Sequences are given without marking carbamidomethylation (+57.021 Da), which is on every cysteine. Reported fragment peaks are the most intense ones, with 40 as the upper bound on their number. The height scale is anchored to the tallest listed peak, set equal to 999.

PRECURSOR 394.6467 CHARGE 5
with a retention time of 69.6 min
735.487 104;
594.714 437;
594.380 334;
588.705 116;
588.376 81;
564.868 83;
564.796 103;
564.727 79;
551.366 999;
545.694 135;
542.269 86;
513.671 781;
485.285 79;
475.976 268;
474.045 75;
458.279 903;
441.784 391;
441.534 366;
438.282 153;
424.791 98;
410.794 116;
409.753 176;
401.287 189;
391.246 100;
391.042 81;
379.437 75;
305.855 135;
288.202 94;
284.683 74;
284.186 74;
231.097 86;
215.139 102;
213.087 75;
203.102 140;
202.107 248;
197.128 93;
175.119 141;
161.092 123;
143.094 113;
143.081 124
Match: STELLIRKLPFQRLVR (high)
PTMs: none
Error: -1.3 ppm
Explained intensity: 61%
Fragment ions: 161.092 a2, 175.119 y1, 203.102 internal-TE-28, 213.087 internal-TE-18, 231.097 internal-TE, 305.855 y7^3, 391.042 p-18^5, 391.246 p-18^5 M+1, 409.753 y6^2, 438.282 y10^3, 458.279 y7^2, 475.976 y11^3, 513.671 y12^3, 551.366 y13^3, 594.380 y14^3, 594.714 y14^3 M+1

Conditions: Sample: Homo sapiens. Sample details: strain: NB4; material: cells; medium: RPMI-1640; method: label-free nanoLC-MS/MS, Q Exactive, Top10 HCD. Protease for the digest: trypsin. Ions fragmented via HCD.